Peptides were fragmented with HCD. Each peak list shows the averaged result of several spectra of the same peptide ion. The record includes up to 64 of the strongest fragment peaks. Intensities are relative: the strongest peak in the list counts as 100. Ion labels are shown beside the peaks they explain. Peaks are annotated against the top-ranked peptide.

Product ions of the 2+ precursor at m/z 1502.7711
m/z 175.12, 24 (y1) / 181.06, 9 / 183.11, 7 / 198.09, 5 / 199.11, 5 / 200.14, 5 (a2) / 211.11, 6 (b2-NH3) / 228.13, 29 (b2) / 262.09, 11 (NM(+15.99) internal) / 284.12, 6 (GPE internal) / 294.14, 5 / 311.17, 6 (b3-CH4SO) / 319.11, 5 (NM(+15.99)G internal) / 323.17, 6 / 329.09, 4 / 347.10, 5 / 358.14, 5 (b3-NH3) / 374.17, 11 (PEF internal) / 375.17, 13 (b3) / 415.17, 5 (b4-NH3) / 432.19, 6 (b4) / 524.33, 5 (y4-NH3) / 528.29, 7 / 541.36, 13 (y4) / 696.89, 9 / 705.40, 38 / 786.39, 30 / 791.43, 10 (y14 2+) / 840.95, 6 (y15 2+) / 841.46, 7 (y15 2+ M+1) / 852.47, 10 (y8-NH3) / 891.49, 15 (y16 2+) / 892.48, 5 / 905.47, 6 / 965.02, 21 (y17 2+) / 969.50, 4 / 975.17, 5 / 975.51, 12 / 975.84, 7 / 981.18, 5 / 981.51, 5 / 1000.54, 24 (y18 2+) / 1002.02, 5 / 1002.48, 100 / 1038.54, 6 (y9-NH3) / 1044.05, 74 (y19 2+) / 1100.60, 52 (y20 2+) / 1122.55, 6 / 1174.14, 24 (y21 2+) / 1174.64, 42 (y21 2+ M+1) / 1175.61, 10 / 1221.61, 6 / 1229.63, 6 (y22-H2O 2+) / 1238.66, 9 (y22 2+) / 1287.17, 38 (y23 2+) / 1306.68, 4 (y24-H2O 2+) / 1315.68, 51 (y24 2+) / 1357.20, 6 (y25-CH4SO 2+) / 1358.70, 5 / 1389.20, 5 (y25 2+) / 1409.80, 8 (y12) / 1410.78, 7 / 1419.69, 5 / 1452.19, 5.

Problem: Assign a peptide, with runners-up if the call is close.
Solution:
1. LNM(+15.99)GPEFLSAFTVGDQLLWGAAEPLRR - almost certain

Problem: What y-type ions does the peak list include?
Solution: y1, y4, y12, y14, y15, y16, y17, y18, y19, y20, y21, y22, y23, y24 and y25.